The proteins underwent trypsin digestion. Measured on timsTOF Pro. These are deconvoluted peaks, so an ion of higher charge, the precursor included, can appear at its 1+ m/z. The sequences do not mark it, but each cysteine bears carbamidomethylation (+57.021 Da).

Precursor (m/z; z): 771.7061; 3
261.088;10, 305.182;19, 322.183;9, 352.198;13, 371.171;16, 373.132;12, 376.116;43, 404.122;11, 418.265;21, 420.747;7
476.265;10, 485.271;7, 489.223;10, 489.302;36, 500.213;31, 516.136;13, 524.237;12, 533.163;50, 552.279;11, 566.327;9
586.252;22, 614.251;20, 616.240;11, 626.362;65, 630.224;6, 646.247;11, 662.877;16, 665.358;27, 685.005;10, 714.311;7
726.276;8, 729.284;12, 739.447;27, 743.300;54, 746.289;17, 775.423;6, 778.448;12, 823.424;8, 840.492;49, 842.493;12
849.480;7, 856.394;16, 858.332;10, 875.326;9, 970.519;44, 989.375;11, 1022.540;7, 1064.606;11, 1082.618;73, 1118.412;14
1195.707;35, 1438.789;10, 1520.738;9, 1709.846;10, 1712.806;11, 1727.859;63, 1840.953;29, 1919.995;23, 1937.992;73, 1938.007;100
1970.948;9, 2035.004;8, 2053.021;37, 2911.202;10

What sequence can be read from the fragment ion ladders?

The precursor has m/z 771.7061 and charge 3+, which gives a neutral mass of 2312.096 Da.

For the y series, read from the C-terminus and start from water plus a proton (19.018):
y? 305.182: +286.164 = a stretch of undetermined residues
y? 418.265: +113.083 = L/I
y? 489.302: +71.037 = A
y? 626.362: +137.060 = H
y? 739.447: +113.085 = L/I
y? 840.492: +101.045 = T
y? 1082.618: +242.126 = a gap that fits E + L/I, or K + N (order open)
y? 1195.707: +113.089 = L/I
y? 1438.789: +243.082 = a gap that fits D + Q, or E + N, or G + W (order open)
y? 1727.859: +289.070 = a gap that fits C(+57.02) + E (order open)
y? 1840.953: +113.094 = L/I
y? 1938.007: +97.054 = P
y? 2053.021: +115.014 = D
Spacing between the final y ion and MH+: 260.08 = a gap that fits E + M (order open)

Beginning at a proton (1.007), read the b ions from the N-terminus:
b2 261.088: +260.081 = a gap that fits E + M (order open)
b3 376.116: +115.028 = D
b5 586.252: +210.136 = a gap that fits L/I + P (order open)
b6 746.289: +160.037 = C(+57.02)
b7 875.326: +129.037 = E
b8 989.375: +114.049 = N
b9 1118.412: +129.037 = E

What the steps support is (260.081 Da)DPLCENEL(242.126 Da)TLHAL(286.164 Da); they leave the rest open. Mass does not tell L from I, so L stands for either.

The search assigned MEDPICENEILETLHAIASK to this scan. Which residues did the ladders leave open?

ME accounts for the 260.081 gap (calc. 260.083).
LE accounts for the 242.126 gap (calc. 242.127).
ASK accounts for the 286.164 gap (calc. 286.164).
Its calculated mass is 2312.103 Da, and the precursor gives 2312.096.

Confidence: confident, 99%
Fragment ions: 261.09 -> b(2), 305.18 -> y(3), 352.20 -> internal TLH, 371.17 -> internal PIC, 376.12 -> b(3), 404.12 -> internal CEN, 418.27 -> y(4), 420.75 -> y(8)^2+, 476.27 -> y(9)-H2O^2+, 485.27 -> y(9)^2+, 489.30 -> y(5), 533.16 -> internal CENE, 586.25 -> b(5), 626.36 -> y(6), 662.88 -> y(12)^2+, 739.45 -> y(7), 743.30 -> internal PICENE, 746.29 -> b(6), 840.49 -> y(8), 875.33 -> b(7), 989.38 -> b(8), 1064.61 -> y(10)-H2O, 1082.62 -> y(10), 1118.41 -> b(9), 1195.71 -> y(11), 1438.79 -> y(13), 1709.85 -> y(15)-H2O, 1727.86 -> y(15), 1840.95 -> y(16), 1920.00 -> y(17)-H2O, 1938.01 -> y(17), 2035.00 -> y(18)-H2O, 2053.02 -> y(18)